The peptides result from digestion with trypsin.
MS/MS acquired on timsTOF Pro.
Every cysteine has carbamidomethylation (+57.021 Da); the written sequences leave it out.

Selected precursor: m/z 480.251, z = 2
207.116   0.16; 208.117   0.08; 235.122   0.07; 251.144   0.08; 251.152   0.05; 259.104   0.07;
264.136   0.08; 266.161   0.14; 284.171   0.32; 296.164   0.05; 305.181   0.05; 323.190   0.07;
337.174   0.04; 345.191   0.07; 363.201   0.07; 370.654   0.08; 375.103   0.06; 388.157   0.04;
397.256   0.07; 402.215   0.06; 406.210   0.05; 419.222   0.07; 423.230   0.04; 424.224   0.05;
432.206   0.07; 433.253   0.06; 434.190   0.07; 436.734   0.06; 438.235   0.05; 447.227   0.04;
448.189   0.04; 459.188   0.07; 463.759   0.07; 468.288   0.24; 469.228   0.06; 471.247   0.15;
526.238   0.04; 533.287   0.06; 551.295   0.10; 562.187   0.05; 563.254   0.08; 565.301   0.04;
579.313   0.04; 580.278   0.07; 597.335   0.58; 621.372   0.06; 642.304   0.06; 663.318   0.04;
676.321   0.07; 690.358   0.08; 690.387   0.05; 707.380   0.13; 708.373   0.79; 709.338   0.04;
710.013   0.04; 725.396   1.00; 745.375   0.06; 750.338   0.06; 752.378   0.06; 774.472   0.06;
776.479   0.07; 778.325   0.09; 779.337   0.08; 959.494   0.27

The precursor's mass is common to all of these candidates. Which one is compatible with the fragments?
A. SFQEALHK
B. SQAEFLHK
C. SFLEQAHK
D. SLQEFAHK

A. Matching the b and y ions to the spectrum gives 9 for A, 5 for B, 5 for C and 3 for D.

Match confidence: secure, 99%
Assigned peaks: 207.116 = a2; 251.152 = int(LH); 266.161 = y2-H2O; 284.171 = y2; 363.201 = y6++; 397.256 = y3; 436.734 = y7++; 468.288 = y4; 471.247 = precursor-H2O++; 563.254 = b5; 597.335 = y5; 676.321 = b6; 707.380 = y6-H2O; 708.373 = y6-NH3; 725.396 = y6; 959.494 = precursor